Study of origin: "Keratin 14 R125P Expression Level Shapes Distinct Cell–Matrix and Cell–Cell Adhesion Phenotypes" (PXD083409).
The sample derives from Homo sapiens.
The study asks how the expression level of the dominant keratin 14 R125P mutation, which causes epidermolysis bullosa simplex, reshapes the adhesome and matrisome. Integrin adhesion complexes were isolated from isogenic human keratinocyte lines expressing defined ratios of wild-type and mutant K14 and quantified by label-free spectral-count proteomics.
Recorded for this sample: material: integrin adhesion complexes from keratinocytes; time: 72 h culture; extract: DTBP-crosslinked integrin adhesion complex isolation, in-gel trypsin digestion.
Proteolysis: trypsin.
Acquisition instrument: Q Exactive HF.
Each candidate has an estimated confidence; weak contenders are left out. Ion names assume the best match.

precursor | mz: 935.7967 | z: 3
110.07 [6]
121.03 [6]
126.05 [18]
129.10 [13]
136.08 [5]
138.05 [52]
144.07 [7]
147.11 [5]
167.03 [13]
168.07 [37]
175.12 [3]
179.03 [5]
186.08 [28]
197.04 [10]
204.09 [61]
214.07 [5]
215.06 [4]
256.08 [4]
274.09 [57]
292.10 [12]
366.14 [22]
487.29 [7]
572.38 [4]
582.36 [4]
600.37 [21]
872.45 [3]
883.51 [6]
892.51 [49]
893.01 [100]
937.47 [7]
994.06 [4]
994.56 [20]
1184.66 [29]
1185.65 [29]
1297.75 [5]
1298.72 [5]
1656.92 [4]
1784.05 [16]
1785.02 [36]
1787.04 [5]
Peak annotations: nothing assigned
First choice: unknown
Observed mass: 2804.368 Da